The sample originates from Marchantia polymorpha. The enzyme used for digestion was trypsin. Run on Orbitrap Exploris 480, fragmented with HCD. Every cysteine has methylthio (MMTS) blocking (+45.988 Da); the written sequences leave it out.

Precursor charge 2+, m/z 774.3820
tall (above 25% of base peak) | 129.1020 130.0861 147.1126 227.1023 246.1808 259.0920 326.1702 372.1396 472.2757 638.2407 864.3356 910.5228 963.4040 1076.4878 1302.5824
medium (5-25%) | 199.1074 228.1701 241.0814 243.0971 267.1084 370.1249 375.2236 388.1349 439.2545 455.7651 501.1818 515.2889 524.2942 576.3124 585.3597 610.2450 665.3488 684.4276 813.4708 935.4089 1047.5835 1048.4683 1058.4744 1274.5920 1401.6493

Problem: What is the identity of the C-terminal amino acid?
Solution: Lysine (K)

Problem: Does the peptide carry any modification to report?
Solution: Yes. The peptide carries the following: acetylation on the N-terminus.

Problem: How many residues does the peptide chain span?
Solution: Length: 13 residues.

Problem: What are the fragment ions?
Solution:
y1 +K	147.1126
y2 +V	246.1808
y3 +E	375.2236
y4 +P	472.2757
y5 +L	585.3597
y6 +V	684.4276
y7 +E	813.4708
y8 +P	910.5228
y8++	455.7651
y9 +H	1047.5835
y9++	524.2942
b2 +(ac)-AE	243.0971
b3 +E	372.1396
b4 +E	501.1818
b5 +H	638.2407
b7 +PE	864.3356
b8 +V	963.4040
b9 +L	1076.4878
b11 +PE	1302.5824
b12 +V	1401.6493
y1-H2O	129.1020
y1-NH3	130.0861
y2-H2O	228.1701
y9-H2O++	515.2889
b9-H2O	1058.4744
a5	610.2450
a8	935.4089
a11	1274.5920
internal PE-CO	199.1074
internal PE	227.1023
internal EE-H2O	241.0814
internal EE	259.0920
internal EH	267.1084
internal PEV	326.1702
internal EEE-H2O	370.1249
internal EEE	388.1349
internal PEVL	439.2545
internal PEVLPE	665.3488

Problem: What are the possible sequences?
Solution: (ac)-AEEEHPEVLPEVK (confidence 0.99)

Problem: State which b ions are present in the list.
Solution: b2, b3, b4, b5, b7, b8, b9, b11 and b12.

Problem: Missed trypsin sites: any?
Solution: None present.

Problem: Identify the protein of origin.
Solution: Eukaryotic translation initiation factor 2 subunit beta (AXG93_1024s1010, A0A176VPK6), residues 2 to 14.

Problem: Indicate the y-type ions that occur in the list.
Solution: y1, y2, y3, y4, y5, y6, y7, y8 and y9.